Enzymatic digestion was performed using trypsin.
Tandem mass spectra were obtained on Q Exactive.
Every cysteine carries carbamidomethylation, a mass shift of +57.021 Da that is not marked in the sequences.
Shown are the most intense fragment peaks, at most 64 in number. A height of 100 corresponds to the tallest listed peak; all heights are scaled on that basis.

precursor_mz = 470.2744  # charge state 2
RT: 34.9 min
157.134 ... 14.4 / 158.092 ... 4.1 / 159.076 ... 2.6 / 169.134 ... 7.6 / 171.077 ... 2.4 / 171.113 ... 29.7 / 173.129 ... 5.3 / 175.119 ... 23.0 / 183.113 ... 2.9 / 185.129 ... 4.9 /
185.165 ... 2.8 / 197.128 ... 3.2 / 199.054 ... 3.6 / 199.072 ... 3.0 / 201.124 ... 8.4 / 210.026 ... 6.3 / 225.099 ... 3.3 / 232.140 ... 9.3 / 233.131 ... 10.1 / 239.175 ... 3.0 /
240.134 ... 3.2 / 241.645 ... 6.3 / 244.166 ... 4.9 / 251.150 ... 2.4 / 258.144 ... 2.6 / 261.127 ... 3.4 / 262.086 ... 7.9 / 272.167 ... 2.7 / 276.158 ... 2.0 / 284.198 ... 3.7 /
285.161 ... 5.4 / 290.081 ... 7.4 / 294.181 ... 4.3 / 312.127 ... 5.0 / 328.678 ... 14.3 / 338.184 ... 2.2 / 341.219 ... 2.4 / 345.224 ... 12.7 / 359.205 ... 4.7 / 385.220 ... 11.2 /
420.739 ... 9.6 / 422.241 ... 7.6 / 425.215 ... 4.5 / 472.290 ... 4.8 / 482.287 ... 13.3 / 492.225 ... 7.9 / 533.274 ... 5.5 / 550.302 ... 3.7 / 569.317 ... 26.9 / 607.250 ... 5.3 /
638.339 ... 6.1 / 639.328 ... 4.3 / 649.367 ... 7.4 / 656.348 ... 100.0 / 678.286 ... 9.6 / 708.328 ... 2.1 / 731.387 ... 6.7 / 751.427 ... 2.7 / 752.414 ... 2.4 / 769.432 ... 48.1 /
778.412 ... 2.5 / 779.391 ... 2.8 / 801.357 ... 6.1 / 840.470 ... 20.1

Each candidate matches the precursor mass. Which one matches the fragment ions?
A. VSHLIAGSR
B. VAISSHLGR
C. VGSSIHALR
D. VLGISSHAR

B. How many b and y ions match? 3 for A, 15 for B, 3 for C and 3 for D.

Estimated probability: 99%
Annotation: 157.134 (internal-AI-CO), 158.092 (y1-NH3+), 171.113 (b2+), 173.129 (internal-IS-CO), 175.119 (y1+), 183.113 (internal-IS-H2O), 185.129 (internal-AI), 201.124 (internal-IS), 225.099 (internal-SH), 232.140 (y2+), 233.131 (y4-NH3++), 241.645 (y4++), 251.150 (internal-HL), 276.158 (y5-H2O++), 284.198 (b3+), 285.161 (y5++), 328.678 (y6++), 338.184 (internal-SHL), 345.224 (y3+), 385.220 (y7++), 420.739 (y8++), 425.215 (internal-ISSH), 482.287 (y4+), 569.317 (y5+), 638.339 (y6-H2O+), 656.348 (y6+), 751.427 (y7-H2O+), 769.432 (y7+), 840.470 (y8+)